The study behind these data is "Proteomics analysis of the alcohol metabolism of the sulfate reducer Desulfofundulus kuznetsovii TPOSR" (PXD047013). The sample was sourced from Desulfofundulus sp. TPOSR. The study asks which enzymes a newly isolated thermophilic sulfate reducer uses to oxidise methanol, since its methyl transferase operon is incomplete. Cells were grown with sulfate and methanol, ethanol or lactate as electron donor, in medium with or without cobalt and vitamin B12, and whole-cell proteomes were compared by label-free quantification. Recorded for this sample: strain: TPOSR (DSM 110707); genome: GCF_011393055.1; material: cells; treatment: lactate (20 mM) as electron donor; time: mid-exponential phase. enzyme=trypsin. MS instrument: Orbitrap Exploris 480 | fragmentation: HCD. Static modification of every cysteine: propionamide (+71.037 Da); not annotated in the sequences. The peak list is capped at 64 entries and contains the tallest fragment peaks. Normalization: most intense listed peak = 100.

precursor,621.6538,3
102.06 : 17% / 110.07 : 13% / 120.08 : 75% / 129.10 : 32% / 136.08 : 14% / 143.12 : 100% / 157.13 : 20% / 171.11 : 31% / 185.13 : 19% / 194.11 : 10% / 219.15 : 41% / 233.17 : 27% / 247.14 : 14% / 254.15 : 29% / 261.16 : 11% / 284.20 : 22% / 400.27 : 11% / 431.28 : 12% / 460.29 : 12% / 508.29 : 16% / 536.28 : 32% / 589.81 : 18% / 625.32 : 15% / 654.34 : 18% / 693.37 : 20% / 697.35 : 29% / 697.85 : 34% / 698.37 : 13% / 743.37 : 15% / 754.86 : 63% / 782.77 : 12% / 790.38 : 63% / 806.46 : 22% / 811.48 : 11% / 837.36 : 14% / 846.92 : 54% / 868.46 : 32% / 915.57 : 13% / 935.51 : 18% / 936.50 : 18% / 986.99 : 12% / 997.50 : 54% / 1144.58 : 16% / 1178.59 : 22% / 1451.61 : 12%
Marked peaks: 431.28 [y3]; 693.37 [y5]; 806.46 [y6]; 935.51 [y7]; 1178.59 [y9]; 589.81 [y9^2]; 625.32 [y10^2]; 697.35 [y12^2]; 754.86 [y13^2]; 790.38 [y14^2]; 846.92 [y15^2]; 171.11 [b2]; 284.20 [b3]; 129.10 [y1-H2O]; 143.12 [a2]; 157.13 [int LA-CO]; 185.13 [int LA]; 102.06 [imm. E]; 120.08 [imm. F]; 697.85 [y12^2 M+1]
First choice: GILADSGAGWELFDRQK
Estimated probability: 99%
Also possible: n/a
Calculated monoisotopic mass: 1861.9323 Da | Matched intensity: 59% | Measured neutral mass: 1861.940 Da | Stretches of unproven order: G1-I2, S6-G7, G9-W10, F13-D14, R15-K17